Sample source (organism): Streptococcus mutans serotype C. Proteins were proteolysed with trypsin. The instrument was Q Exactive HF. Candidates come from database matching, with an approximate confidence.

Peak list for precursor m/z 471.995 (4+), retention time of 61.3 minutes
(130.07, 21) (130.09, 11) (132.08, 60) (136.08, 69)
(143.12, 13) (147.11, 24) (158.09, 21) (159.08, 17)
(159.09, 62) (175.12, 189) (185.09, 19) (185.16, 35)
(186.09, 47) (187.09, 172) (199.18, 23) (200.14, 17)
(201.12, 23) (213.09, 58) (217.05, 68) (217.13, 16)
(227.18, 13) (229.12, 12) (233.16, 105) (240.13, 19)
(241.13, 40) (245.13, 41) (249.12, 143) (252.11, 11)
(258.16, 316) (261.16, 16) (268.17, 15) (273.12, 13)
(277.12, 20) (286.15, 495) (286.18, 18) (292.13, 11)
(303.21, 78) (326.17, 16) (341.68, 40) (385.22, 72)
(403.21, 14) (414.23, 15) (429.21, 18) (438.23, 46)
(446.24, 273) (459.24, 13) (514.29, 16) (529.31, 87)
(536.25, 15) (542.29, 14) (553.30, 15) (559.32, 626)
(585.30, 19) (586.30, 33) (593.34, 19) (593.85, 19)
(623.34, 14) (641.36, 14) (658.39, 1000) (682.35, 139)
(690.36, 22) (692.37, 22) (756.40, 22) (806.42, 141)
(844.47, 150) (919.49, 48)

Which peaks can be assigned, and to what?
imm. Y at 136.08 | y1-NH3 at 158.09 | y1 at 175.12 | a2 at 249.12 | b2 at 277.12 | y2-NH3 at 286.18 | y2 at 303.21 | y4 at 529.31 | y5 at 692.37 | y12++ at 756.40 | y6 at 806.42 | y7 at 919.49

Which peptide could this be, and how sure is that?
1. FEPDLLNHINYPEKR (very high)
Likely co-fragmented peptide: VWVIGVDR [z=2] - b2 at 286.15 | b3 at 385.22 | y4 at 446.24 | y5 at 559.32 | y6 at 658.39 | y7 at 844.47